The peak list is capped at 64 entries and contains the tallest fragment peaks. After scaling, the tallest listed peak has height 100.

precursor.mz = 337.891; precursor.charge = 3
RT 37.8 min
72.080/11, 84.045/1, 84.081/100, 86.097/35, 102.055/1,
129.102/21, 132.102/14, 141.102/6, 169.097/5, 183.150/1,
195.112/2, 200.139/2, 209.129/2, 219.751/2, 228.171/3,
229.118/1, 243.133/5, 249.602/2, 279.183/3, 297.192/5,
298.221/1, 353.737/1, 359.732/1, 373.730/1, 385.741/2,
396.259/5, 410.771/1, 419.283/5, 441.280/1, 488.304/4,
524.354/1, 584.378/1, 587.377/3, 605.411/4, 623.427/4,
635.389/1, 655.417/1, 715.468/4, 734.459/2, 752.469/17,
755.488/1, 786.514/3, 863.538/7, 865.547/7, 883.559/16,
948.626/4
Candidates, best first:
  KPAKVKVEL (confident)
Calculated mass: 1010.6488 Da | Explained intensity: 71% | Bond coverage: 6 of 8
Ion assignments: V immonium at 72.080 | E-H2O immonium at 84.045 | K-NH3 immonium at 84.081 | L/I immonium at 86.097 | E immonium at 102.055 | y1+ at 132.102 | b2-NH3+ at 209.129 | y2-H2O+ at 243.133 | b3-H2O+ at 279.183 | b3+ at 297.192 | int. PAKV at 396.259 | y4+ at 488.304 | b5+ at 524.354 | y5+ at 587.377 | int. PAKVKV at 623.427 | y6+ at 715.468 | y7+ at 786.514 | b8-NH3+ at 863.538 | y8-H2O+ at 865.547 | y8+ at 883.559

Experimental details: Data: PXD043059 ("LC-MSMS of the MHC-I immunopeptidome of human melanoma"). The sample was taken from Homo sapiens. Conditions of this sample: extract: MHC class I immunoprecipitated peptides. Take into account that no protease digestion was applied to these peptides. For these measurements the instrument was orbitrap.